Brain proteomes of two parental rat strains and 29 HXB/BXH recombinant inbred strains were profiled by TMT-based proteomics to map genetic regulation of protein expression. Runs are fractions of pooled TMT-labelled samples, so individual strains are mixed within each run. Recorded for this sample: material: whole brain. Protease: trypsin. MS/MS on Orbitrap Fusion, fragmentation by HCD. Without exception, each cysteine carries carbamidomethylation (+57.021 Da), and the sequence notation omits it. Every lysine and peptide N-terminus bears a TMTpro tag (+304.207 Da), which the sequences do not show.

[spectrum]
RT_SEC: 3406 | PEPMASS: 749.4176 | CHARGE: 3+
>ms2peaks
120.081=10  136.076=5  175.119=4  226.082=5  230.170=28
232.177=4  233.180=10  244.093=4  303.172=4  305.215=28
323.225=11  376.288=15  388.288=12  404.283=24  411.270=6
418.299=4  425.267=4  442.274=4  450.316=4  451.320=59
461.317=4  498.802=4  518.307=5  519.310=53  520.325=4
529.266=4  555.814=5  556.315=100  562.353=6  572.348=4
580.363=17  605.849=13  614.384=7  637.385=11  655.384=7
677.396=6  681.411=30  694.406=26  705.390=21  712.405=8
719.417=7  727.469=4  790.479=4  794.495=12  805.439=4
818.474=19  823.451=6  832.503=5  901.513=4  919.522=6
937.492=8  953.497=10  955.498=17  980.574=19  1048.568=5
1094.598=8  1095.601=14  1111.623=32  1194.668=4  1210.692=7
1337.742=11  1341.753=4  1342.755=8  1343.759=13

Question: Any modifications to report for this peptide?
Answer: No, none.

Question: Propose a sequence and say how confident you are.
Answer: RQFIFDVVNEGGEK (prob. 0.99)

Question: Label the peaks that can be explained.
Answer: 556.315 -> b6^2+ | 451.320 -> y1 | 1111.623 -> b6 | 305.215 -> tag ion | 694.406 -> y4 | 580.363 -> y2 | 605.849 -> b7^2+ | 637.385 -> y3 | 120.081 -> immonium F | 937.492 -> y6 | 712.405 -> b9^2+ | 1094.598 -> b6-NH3 | 719.417 -> b3-NH3 | 1210.692 -> b7 | 655.384 -> b8^2+ | 823.451 -> y5 | 562.353 -> y2-H2O | 226.082 -> int NE-H2O | 832.503 -> b4-NH3 | 805.439 -> b11^2+ | 572.348 -> b2-NH3 | 461.317 -> b1 | 244.093 -> int NE | 425.267 -> b4^2+ | 498.802 -> b5^2+

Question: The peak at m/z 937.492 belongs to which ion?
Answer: You are looking at y6 at m/z 937.492, which corresponds to the last 6 residues (NEGGEK), charge 1+.

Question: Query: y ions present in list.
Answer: y1, y2, y3, y4, y5 and y6.

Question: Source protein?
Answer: Ryanodine receptor 2 (Ryr2, B0LPN4), residues 4158 to 4171.